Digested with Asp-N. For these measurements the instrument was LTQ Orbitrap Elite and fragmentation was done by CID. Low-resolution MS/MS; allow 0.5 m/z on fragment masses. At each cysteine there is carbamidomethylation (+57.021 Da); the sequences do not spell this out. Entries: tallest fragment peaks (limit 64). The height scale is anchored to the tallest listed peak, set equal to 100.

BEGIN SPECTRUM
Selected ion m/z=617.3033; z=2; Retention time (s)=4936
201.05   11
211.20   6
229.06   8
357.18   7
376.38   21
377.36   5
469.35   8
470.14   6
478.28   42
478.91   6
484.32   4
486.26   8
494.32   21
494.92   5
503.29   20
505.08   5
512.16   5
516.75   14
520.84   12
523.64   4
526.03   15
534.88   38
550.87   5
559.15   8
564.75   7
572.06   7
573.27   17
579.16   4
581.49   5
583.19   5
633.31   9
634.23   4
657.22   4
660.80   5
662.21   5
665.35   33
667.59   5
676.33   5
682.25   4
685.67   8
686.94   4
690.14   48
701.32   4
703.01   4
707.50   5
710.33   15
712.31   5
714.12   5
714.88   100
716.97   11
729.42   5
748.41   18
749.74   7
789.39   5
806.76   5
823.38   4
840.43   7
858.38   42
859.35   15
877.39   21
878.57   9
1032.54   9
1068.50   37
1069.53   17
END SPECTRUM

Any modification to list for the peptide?
No, nothing to report.

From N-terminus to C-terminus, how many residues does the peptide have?
Number of residues: 10.

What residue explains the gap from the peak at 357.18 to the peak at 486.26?
For a gap of 129.08, the match is glutamate (E), with residue mass 129.04.

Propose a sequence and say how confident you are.
DLQEDKEPLF [near certain]

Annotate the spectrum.
376.38 → y3
633.31 → y5
748.41 → y6
877.39 → y7
503.29 → y8++
229.06 → b2
357.18 → b3
486.26 → b4
729.42 → b6
858.38 → b7
478.28 → b8++
1068.50 → b9
534.88 → b9++
494.32 → y8-H2O++
211.20 → b2-H2O
583.19 → b5-H2O
712.31 → b6-NH3
840.43 → b7-H2O
201.05 → a2
573.27 → a5
701.32 → a6
377.36 → y3 isotope
634.23 → y5 isotope
859.35 → b7 isotope
878.57 → y7 isotope
1069.53 → b9 isotope

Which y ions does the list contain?
y3, y5, y6, y7 and y8.

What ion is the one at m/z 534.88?
m/z 534.88 is due to b9++, that is, the first 9 residues (DLQEDKEPL), charge 2+.

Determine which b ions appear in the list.
b2, b3, b4, b6, b7, b8 and b9.